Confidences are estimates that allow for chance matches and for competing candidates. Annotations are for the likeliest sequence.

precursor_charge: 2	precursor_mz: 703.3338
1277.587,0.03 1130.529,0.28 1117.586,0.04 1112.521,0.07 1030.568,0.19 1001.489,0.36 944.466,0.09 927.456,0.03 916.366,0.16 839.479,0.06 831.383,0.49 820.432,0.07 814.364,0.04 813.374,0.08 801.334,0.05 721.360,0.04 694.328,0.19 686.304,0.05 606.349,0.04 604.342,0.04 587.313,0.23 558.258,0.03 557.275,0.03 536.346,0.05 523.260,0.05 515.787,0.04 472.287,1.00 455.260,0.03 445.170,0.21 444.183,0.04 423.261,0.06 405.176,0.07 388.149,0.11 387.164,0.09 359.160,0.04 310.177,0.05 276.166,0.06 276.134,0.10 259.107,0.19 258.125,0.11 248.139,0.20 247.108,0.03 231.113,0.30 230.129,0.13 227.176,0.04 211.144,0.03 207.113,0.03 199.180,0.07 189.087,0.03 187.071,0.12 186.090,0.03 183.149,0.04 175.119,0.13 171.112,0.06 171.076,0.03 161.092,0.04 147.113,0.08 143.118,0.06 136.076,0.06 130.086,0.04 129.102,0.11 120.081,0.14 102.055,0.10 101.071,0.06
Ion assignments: 175.119 y1; 276.166 y2; 472.287 y4; 587.313 y5; 831.383 y7; 944.466 y8; 1001.489 y9; 1130.529 y10; 1277.587 y11; 276.134 b2; 405.176 b3; 455.260 y4-NH3; 813.374 y7-H2O; 814.364 y7-NH3; 1112.521 y10-H2O; 258.125 b2-H2O; 259.107 b2-NH3; 387.164 b3-H2O; 388.149 b3-NH3; 444.183 b4-H2O; 445.170 b4-NH3; 557.275 b5-H2O; 558.258 b5-NH3; 801.334 b7-H2O; 916.366 b8-H2O; 101.071 a1; 248.139 a2; 694.328 precursor-H2O²⁺; 143.118 GL-CO internal; 171.112 GL internal; 187.071 EG internal; 102.055 imm(E); 120.081 imm(F)
Peptide call: QFEGLEDDPVTR
Match probability: 0.99
PTMs: none
Elemental formula: C60H92N16O23
Share of listed intensity explained: 72%
Cleavages seen: 9 of 11
Stretches of unproven order: E6-D7, P9-V10

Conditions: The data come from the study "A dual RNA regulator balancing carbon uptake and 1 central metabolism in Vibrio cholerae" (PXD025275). Sample organism: Vibrio cholerae O1 biovar El Tor str. N16961. The sample: material: cell lysate immunoprecipitate; genotype: wild type with SPA-tagged vcdP over-expression plasmid; treatment: anti-FLAG pull-down; medium: LB; time: mid-log phase. Enzyme used for proteolysis: trypsin. Fragmentation by HCD; spectra measured on Q Exactive Plus.